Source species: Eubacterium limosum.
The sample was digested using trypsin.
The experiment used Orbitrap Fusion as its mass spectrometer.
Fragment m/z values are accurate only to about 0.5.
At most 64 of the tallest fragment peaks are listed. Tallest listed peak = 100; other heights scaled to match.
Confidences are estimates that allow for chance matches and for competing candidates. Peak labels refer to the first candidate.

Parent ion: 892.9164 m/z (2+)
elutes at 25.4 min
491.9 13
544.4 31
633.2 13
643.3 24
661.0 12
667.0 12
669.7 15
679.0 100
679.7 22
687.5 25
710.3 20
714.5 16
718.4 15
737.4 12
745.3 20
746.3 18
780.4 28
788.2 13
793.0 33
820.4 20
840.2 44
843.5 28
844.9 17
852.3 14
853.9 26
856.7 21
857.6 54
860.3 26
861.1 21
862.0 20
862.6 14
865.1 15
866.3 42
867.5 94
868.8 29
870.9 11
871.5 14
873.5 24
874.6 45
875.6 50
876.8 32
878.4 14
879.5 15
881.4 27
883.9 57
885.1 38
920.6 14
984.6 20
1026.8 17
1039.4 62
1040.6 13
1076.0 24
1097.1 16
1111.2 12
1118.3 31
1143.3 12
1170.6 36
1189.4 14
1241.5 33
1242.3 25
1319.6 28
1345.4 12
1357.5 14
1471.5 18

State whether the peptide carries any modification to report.
No modifications to list.

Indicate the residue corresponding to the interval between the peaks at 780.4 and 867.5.
The separation is 87.1, consistent with serine (S) at residue mass 87.0.

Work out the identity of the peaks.
y5+ (544.4), y6+ +V (643.3), y7+ +H (780.4), y8+ +S (867.5), y9++ +D (491.9), y10+ +G (1039.4), y11+ +M (1170.6), y13++ +GE (679.0), y14+ +D (1471.5), y15++ +I (793.0), y16++ +E (857.6), b12+ (1241.5), a7+ (718.4), parent-H2O++ (883.9), b12+ iso1 (1242.3)

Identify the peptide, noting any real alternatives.
* AEIDGEMGDSHVGLQAR [99%]

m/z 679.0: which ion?
m/z 679.0 = y13++; the last 13 residues (GEMGDSHVGLQAR), charge 2+.

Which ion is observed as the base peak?
m/z 679.0 is due to y13++, that is, the last 13 residues (GEMGDSHVGLQAR), charge 2+.

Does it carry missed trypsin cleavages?
It has none.

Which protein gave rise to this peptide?
Protein RecA (recA, A0ABT5UK38), residues 168 to 184.